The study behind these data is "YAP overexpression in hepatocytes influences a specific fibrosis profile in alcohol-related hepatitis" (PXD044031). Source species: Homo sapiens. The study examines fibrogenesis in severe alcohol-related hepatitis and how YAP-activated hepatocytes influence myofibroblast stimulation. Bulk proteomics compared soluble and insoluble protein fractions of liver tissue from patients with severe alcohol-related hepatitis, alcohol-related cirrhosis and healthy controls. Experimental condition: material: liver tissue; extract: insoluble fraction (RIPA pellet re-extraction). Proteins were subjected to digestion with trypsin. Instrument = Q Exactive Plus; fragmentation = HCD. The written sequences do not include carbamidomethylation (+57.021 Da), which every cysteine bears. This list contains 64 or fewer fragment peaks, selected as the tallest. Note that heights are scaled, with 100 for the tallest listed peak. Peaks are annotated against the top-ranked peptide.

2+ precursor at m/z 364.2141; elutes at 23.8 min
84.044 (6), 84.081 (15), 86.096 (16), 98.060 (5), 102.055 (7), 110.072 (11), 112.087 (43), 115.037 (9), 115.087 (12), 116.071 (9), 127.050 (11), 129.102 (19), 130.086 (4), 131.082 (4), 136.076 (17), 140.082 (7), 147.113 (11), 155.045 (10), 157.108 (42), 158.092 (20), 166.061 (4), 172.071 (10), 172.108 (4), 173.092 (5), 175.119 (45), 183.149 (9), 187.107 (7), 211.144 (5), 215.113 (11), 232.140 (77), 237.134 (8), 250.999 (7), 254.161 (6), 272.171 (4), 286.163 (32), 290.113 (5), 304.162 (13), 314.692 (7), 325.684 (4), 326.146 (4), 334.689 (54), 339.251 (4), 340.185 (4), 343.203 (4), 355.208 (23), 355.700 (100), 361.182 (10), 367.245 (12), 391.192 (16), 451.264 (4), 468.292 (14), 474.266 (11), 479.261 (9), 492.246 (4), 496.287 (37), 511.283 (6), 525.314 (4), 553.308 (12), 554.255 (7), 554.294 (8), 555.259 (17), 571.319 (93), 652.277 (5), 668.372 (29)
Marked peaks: y1 +K = 147.113, y5 = 474.266, y6 +P = 571.319, y6^2 = 286.163, b2 +RP = 254.161, y1-H2O = 129.102, y1-NH3 = 130.086, y6-NH3 = 554.294, b2-NH3 = 237.134, precursor-H2O^2 = 355.208, precursor-NH3^2 = 355.700, imm(Q-NH3) = 84.044, imm(K-NH3) = 84.081, imm(R-NH3) = 112.087
Call: RPGQAAK
ID confidence: 65%
Also possible: something unlisted (35%)